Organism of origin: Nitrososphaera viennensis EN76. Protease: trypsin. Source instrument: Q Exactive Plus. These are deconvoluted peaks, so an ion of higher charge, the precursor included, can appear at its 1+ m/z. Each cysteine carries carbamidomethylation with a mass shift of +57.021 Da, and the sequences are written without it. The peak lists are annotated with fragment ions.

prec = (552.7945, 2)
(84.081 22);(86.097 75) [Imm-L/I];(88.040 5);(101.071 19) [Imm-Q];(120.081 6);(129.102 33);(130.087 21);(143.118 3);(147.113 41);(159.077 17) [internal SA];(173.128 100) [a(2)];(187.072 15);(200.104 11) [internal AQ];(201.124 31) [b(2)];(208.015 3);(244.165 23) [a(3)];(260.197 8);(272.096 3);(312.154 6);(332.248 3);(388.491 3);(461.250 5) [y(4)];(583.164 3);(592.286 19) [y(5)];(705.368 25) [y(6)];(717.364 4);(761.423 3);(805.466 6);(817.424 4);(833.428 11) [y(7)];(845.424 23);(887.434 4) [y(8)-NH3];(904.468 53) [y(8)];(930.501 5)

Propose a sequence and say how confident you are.
- TVAQLMQSAR [99%]

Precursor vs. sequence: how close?
The calculated m/z equals 552.7951; accordingly, the error equals -1.2 ppm.

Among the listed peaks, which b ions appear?
b2.

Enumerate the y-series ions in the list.
y4, y5, y6, y7 and y8.